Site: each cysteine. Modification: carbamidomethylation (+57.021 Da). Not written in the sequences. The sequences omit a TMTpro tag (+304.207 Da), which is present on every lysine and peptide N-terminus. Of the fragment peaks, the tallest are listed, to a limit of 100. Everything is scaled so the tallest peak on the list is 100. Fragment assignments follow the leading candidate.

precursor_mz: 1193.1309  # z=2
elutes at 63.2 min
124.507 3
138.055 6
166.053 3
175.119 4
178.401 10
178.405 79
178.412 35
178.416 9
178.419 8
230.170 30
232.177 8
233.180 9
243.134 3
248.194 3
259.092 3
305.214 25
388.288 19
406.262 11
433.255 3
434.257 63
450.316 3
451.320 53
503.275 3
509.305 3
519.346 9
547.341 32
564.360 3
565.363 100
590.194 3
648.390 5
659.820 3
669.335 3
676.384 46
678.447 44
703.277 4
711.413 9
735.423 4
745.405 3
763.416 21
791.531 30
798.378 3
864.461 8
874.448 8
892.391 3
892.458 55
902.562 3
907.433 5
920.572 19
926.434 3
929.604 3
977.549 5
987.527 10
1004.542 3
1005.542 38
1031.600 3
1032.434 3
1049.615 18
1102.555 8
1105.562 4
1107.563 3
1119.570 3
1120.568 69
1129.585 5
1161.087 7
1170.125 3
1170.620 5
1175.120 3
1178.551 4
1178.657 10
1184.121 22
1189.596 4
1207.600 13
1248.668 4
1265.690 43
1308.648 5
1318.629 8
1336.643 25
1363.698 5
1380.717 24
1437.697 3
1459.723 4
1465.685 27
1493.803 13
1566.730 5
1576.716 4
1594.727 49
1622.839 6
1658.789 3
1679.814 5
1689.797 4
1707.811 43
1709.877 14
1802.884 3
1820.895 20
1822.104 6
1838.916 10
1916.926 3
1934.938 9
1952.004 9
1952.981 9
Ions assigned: int. IE 243.134, int. EE 259.092, intact tag 305.214, a1 406.262, b1 434.257, y1 451.320, a2 519.346, b2 547.341, y2 565.363, a3 648.390, b3 676.384, y3 678.447, a4 735.423, b4-H2O 745.405, b4 763.416, y4 791.531, a5 864.461, b5-H2O 874.448, b5 892.458, y5-H2O 902.562, y5 920.572, a6 977.549, b6-H2O 987.527, b6 1005.542, y6-H2O 1031.600, y6 1049.615, b7-H2O 1102.555, b7 1120.568, y7 1178.657, prec-H2O++ 1184.121, b8-H2O 1189.596, b8 1207.600, y8-NH3 1248.668, y8 1265.690, a9 1308.648, b9-H2O 1318.629, b9 1336.643, y9-NH3 1363.698, y9 1380.717, a10 1437.697, b10 1465.685, y10 1493.803, a11 1566.730, b11-H2O 1576.716, b11 1594.727, y11 1622.839, a12 1679.814, b12-H2O 1689.797, b12 1707.811, y12 1709.877, b13-H2O 1802.884, b13 1820.895, y13 1838.916, b14-H2O 1916.926, b14 1934.938, y14 1952.004
Best match: EIESEIDSEEELINK (prob. 99%)
PTMs: only the fixed ones; Elemental formula: C90[13C]14H171N19[15N]4O39; Calculated monoisotopic mass: 2384.2456 Da; Intensity explained: 76%; Backbone bonds with an ion: 14 of 14; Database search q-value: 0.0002; Protein's organism: Homo sapiens; Order not shown by the fragments: none

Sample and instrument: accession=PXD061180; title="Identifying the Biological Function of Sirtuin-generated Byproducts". Taxonomy: Homo sapiens. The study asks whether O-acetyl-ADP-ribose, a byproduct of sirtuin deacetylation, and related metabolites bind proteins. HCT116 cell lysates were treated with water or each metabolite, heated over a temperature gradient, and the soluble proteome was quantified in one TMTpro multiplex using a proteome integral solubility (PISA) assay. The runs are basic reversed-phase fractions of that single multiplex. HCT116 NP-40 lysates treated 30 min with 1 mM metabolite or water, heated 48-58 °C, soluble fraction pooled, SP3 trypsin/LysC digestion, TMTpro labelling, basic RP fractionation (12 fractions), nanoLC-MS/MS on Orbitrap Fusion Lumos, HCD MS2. Experimental condition: strain: HCT116; material: cell lysate; extract: soluble fraction after 48-58 °C heat gradient; multiplexed treatments: water control, O-acetyl-ADP-ribose, ADP-ribose, nicotinamide, NAD, AMP (1 mM each). The peptides result from digestion with trypsin. Instrument: Orbitrap Fusion Lumos, HCD.